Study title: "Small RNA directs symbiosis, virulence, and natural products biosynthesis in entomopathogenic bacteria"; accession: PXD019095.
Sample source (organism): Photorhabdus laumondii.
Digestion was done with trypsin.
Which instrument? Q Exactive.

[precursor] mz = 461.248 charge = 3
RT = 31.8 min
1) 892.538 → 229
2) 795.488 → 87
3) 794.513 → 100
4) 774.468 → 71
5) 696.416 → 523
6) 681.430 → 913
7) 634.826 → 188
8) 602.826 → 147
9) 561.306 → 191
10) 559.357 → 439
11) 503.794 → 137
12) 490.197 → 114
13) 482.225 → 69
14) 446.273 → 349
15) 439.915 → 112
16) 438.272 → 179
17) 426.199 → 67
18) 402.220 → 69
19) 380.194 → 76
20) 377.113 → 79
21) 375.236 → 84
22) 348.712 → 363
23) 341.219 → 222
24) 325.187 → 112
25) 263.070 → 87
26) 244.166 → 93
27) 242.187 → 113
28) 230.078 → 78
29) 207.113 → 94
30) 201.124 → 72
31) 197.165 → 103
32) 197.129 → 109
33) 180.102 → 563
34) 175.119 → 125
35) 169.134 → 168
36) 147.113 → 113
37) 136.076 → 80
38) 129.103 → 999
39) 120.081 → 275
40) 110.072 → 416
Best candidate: LM[+15.9949]DNPVHLASLR
Conf.: 0.99
Protein: Uridine phosphorylase (GPY51_17930, A0A6L9JMS2)
Species: Photorhabdus laumondii
Precursor neutral mass: 1380.722 Da
Order not fixed by the main ion series: S10-L11
Identified fragments:
- 110.07: immonium H
- 175.12: y1
- 197.13: b2-CH4SO
- 201.12: internal-SL
- 230.08: internal-DN
- 263.07: internal-M[+15.9949]D
- 348.71: y6++
- 375.24: y3
- 377.11: internal-M[+15.9949]DN
- 426.20: b4-CH4SO
- 439.92: p-CH4SO+++
- 446.27: y4
- 490.20: b4
- 503.79: y9++
- 559.36: y5
- 561.31: y10++
- 602.83: y11-CH4SO++
- 634.83: y11++
- 696.42: y6
- 795.49: y7
- 892.54: y8